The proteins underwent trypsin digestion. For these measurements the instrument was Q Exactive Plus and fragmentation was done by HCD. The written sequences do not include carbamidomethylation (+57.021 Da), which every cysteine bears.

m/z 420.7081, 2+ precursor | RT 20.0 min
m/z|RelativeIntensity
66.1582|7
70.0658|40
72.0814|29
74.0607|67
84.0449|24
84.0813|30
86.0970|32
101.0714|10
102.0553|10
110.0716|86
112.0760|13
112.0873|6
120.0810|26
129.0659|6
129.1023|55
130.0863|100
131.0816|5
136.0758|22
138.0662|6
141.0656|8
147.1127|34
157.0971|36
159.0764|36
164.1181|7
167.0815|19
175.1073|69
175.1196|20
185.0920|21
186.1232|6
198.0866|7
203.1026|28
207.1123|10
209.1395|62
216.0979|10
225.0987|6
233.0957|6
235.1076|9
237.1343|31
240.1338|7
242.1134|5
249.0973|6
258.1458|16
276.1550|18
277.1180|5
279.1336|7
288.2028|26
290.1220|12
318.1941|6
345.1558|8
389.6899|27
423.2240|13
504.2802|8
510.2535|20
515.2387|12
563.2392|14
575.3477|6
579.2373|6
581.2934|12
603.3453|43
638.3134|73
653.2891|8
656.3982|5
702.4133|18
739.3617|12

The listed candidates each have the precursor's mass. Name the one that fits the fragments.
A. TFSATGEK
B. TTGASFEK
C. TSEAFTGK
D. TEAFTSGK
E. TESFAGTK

B, peptide TTGASFEK.

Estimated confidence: 99%
Peak annotations: a1 (74.0607); imm(E-H2O) (84.0449); imm(K-NH3) (84.0813); imm(E) (102.0553); imm(F) (120.0810); y1-H2O (129.1023); y1-NH3 (130.0863); y1 (147.1127); a2 (175.1073); b2-H2O (185.0920); internal-GAS-H2O (198.0866); b2 (203.1026); internal-GAS (216.0979); b3-H2O (242.1134); y2-H2O (258.1458); y2 (276.1550); y3 (423.2240); y4 (510.2535); y5 (581.2934); y6 (638.3134); y7 (739.3617)